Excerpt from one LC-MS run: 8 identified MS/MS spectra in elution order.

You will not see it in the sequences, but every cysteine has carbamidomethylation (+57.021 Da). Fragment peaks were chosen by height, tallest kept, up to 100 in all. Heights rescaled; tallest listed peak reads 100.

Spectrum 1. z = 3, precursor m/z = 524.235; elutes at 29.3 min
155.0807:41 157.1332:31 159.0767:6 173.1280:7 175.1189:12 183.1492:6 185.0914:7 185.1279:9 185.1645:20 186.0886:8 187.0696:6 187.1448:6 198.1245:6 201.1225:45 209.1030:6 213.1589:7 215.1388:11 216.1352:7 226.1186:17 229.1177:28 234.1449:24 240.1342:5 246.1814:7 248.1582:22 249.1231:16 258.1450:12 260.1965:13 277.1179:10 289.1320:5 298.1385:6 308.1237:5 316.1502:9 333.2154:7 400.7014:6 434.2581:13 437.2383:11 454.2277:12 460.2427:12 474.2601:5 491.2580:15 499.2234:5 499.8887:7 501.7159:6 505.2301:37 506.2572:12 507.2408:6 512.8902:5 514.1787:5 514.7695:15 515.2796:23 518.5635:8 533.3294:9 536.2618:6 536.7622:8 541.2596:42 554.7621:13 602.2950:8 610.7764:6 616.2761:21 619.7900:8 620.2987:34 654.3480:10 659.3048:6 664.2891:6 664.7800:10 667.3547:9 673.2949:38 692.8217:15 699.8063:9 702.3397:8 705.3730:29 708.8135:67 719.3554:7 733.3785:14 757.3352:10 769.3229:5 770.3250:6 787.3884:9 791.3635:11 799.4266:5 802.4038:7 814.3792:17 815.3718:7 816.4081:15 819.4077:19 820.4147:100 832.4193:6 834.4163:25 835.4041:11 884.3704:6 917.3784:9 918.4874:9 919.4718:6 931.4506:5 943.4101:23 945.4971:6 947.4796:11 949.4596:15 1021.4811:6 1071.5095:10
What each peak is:
y2 234.1449
y4 454.2277
y5 541.2596
y6 654.3480
y7 814.3792
y8 943.4101
y9 1071.5095
y9^2+ 536.2618
y10^2+ 616.2761
y11^2+ 673.2949
y12^2+ 708.8135
y13^3+ 505.2301
b2 155.0807
b3 226.1186
b7 757.3352
b8 917.3784
y2-H2O 216.1352
y11-H2O^2+ 664.2891
y11-NH3^2+ 664.7800
y12-H2O^2+ 699.8063
a3 198.1245
parent-NH3^3+ 518.5635
internal ISG-H2O 240.1342
internal ISG 258.1450
internal SGY 308.1237
Best match: GPANCKECISGYSK
Posterior probability: 99%

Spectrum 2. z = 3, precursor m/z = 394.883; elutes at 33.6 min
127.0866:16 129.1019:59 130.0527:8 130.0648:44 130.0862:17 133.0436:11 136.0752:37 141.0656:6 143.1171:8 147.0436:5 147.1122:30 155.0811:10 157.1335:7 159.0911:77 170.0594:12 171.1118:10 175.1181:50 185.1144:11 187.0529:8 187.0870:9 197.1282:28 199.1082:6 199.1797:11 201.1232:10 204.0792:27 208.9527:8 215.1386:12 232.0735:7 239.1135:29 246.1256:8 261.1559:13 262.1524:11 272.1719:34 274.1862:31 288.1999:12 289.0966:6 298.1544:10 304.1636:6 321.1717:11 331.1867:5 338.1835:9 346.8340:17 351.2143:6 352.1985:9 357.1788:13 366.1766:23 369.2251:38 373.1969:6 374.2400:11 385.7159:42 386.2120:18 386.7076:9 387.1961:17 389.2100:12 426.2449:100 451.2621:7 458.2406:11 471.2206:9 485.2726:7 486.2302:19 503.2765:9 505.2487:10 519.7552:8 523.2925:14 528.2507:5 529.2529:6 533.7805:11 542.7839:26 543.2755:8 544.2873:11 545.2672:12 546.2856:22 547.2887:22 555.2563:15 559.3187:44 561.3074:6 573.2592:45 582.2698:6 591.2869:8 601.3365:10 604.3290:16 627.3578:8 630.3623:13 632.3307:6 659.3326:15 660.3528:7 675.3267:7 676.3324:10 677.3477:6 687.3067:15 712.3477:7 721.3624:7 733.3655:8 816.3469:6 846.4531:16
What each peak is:
y1 175.1181
y2 272.1719
y3 369.2251
y3^2+ 185.1144
y4 426.2449
y5 523.2925
y5^2+ 262.1524
b6 660.3528
y3-H2O 351.2143
y3-NH3 352.1985
y10-NH3^2+ 505.2487
parent-NH3^3+ 389.2100
Best match: RTTGFPPGPPR
Posterior probability: 98%

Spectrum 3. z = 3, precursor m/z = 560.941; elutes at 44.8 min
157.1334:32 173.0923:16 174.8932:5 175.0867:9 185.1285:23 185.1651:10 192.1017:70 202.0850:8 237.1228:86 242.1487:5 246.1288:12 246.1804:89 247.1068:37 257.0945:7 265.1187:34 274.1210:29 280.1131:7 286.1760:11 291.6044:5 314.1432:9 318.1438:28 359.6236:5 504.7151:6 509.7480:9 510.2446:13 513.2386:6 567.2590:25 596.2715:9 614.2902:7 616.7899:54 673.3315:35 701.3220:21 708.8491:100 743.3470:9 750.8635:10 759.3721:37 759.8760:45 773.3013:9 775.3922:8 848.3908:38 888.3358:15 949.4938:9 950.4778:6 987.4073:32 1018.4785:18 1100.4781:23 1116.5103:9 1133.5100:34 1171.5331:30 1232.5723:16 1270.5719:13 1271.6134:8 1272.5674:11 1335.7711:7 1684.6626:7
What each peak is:
y2 246.1804
y6 775.3922
y8 1018.4785
y8^2+ 509.7480
y9 1133.5100
y9^2+ 567.2590
y10 1232.5723
y10^2+ 616.7899
y11^2+ 673.3315
y12^2+ 708.8491
y13^2+ 759.3721
b2 265.1187
y13-NH3^2+ 750.8635
b2-H2O 247.1068
b3-H2O 318.1438
a2 237.1228
internal AL-CO 157.1334
internal TA 173.0923
internal AL 185.1285
internal TAL 286.1760
y13^2+ isotope 759.8760
Best match: YTALVDNEEREDVK
Posterior probability: 99%

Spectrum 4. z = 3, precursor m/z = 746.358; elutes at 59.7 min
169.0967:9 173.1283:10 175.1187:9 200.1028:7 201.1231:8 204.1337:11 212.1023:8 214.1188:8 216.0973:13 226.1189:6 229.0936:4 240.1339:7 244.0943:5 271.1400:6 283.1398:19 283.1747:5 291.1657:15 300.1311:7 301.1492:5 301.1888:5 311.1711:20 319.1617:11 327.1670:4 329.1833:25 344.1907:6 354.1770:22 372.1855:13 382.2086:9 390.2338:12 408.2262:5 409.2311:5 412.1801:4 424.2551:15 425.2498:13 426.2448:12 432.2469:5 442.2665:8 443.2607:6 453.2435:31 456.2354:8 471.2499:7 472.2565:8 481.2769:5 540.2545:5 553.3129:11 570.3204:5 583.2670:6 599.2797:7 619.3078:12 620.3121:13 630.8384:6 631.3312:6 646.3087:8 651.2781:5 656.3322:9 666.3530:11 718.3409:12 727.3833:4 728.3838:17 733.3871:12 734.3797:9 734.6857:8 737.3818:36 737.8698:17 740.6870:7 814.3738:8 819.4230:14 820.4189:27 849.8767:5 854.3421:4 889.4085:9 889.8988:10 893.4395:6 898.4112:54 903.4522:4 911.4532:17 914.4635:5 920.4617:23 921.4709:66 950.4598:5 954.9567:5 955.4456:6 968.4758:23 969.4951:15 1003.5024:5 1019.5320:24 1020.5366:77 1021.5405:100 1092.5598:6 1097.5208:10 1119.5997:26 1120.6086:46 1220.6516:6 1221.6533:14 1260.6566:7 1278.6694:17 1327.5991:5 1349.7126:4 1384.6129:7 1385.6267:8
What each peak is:
y2 204.1337
y3 319.1617
y4 432.2469
y6 656.3322
y7 727.3833
y9 911.4532
y9^2+ 456.2354
y10 968.4758
y11 1097.5208
y13 1327.5991
y14 1384.6129
y16^2+ 814.3738
y17^2+ 849.8767
y18^2+ 898.4112
y19^2+ 954.9567
b2 216.0973
b3 329.1833
b4 442.2665
y3-H2O 301.1492
y10-H2O 950.4598
y11-H2O^2+ 540.2545
y18-H2O^2+ 889.4085
y18-NH3^2+ 889.8988
b3-H2O 311.1711
b4-H2O 424.2551
b9-NH3 893.4395
a3 301.1888
parent-NH3^3+ 740.6870
internal PAN 283.1398
internal PANE 412.1801
y14 isotope 1385.6267
Best match: QSLLPANEGTEEGPSASHIDGK
Posterior probability: 99%

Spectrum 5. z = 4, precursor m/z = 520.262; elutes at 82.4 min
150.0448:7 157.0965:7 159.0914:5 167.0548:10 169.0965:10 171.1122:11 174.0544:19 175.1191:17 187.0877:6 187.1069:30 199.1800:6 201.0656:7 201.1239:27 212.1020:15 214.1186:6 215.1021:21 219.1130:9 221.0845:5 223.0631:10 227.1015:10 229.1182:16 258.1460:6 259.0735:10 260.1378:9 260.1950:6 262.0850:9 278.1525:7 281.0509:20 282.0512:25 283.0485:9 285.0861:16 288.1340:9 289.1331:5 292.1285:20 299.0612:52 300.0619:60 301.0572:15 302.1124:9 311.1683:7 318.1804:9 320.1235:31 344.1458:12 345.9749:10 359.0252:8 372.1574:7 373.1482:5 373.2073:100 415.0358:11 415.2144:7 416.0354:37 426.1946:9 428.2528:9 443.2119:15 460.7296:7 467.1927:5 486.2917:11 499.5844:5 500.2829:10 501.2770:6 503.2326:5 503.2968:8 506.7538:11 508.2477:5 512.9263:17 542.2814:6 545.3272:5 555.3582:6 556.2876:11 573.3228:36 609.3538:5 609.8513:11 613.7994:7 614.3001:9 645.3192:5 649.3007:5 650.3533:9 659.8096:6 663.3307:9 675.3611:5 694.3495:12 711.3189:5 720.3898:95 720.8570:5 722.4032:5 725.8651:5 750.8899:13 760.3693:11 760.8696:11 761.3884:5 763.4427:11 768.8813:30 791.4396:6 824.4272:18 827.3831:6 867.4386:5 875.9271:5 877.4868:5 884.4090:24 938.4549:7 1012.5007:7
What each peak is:
y2 278.1525
y3 415.2144
y6 827.3831
y7 884.4090
y8 1012.5007
y8^2+ 506.7538
y9^2+ 556.2876
y10^2+ 613.7994
y11^2+ 663.3307
y13^2+ 768.8813
y13^3+ 512.9263
y15^2+ 875.9271
b2 215.1021
b4 443.2119
b5 542.2814
y13-NH3^2+ 760.3693
a2 187.1069
imm(W) 159.0914
y10^2+ isotope 614.3001
y13-NH3^2+ isotope 760.8696
Best match: VDIDVPNVDVKGPEWHMK
Posterior probability: 99%

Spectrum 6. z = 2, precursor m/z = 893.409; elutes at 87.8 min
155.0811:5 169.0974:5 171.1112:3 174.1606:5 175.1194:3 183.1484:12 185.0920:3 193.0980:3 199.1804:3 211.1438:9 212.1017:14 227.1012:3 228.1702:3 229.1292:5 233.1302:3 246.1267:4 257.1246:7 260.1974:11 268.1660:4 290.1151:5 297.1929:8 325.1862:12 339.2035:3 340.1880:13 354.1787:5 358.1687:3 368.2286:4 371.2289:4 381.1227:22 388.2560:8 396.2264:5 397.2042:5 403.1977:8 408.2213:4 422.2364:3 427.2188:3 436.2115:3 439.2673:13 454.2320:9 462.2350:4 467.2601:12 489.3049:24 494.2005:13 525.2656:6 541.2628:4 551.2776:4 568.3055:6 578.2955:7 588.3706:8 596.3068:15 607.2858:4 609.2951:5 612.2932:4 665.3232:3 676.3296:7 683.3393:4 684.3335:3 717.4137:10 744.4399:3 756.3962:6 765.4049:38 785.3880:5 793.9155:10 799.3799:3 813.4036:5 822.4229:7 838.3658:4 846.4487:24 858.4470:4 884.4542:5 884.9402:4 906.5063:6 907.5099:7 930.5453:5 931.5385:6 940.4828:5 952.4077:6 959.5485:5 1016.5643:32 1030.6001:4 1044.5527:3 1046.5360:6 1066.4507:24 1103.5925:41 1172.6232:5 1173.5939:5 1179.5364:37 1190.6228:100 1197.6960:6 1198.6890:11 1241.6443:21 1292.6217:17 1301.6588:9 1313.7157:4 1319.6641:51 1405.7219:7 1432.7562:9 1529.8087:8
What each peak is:
y1 175.1194
y4 462.2350
y5 609.2951
y7 838.3658
y8 952.4077
y9 1066.4507
y10 1179.5364
y11 1292.6217
y12 1405.7219
b3 381.1227
b4 494.2005
b5 607.2858
y2-NH3 229.1292
y3-NH3 358.1687
a2 193.0980
Best match: GYCLIINNNDFSEAR
Posterior probability: 99%
Looks chimeric with: AAGGPLESSGIEEVTQLK, charge 2, m/z 893.47; its peaks: b4 257.1246, y2 260.1974, b5 354.1787, y3 388.2560, b6 467.2601, y4 489.3049, y5 588.3706, y6 717.4137, y7 846.4487, y9 1016.5643, y10 1103.5925, y11 1190.6228, y12 1319.6641, y13 1432.7562, y14 1529.8087

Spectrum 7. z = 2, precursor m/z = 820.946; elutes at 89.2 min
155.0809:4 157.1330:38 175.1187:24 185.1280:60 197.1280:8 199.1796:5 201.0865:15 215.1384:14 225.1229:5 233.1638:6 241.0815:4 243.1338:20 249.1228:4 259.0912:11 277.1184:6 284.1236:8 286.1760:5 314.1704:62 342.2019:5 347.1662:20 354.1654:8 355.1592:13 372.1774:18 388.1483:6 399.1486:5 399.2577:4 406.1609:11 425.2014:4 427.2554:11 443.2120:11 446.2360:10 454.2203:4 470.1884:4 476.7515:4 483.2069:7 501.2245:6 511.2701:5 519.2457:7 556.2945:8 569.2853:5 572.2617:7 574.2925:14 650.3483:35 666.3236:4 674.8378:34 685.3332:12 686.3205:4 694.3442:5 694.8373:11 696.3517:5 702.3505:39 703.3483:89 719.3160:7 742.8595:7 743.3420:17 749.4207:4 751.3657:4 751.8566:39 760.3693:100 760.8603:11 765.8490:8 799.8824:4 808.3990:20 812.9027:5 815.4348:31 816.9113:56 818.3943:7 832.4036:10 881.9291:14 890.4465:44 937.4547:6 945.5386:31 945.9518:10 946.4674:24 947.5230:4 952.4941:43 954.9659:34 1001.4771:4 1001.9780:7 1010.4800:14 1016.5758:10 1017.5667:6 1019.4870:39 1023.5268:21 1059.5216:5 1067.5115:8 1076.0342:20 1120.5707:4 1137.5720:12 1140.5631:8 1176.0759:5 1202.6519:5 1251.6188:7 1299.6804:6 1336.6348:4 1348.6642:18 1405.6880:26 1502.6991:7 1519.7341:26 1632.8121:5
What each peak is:
y6 650.3483
y7 749.4207
y9 945.5386
y10 1016.5758
y12 1202.6519
y13 1299.6804
b3 342.2019
b7 696.3517
a2 199.1796
Best match: LLDPGEAPVVPVYSGK
Posterior probability: 90%

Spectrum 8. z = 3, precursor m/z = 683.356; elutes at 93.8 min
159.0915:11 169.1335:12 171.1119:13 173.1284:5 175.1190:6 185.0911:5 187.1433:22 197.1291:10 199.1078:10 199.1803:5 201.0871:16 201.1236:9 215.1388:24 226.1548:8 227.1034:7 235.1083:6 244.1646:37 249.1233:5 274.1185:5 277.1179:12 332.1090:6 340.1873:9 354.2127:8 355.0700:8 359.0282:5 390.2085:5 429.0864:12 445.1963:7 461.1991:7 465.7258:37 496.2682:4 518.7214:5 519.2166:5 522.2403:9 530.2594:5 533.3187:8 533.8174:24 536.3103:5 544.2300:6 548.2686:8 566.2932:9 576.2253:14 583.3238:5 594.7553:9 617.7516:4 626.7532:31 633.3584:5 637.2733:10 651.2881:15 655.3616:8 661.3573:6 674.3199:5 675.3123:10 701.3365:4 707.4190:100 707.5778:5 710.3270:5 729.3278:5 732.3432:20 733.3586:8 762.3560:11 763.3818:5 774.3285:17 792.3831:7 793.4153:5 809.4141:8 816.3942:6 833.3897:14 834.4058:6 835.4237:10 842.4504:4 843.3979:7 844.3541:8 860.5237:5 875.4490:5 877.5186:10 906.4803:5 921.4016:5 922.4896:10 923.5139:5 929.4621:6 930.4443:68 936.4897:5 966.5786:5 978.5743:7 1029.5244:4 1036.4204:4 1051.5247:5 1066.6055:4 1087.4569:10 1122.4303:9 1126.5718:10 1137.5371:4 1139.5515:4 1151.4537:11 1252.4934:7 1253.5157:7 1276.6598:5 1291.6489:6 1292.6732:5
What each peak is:
y1 175.1190
y4 390.2085
y7 675.3123
y8 732.3432
y9 833.3897
y10 930.4443
y10^2+ 465.7258
y11 1029.5244
y12 1126.5718
b2 171.1119
b7 583.3238
b9 809.4141
b10 922.4896
b7-NH3 566.2932
b9-NH3 792.3831
internal PEL 340.1873
internal PELPV 536.3103
internal PELPVP 633.3584
Best match: GIVNGAAPELPVPTGGPMAGSR
Posterior probability: 99%

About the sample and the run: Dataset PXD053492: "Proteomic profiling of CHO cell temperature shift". Sample origin: Cricetulus griseus. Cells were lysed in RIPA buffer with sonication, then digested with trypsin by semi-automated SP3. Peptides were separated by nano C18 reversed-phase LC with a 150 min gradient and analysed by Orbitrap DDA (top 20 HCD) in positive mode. Conditions of this sample: strain: CHO-K1 (monoclonal antibody producing); material: cells; medium: SFM-II; treatment: 37 °C (no shift). Digestion: trypsin. Setup: Orbitrap Eclipse, HCD.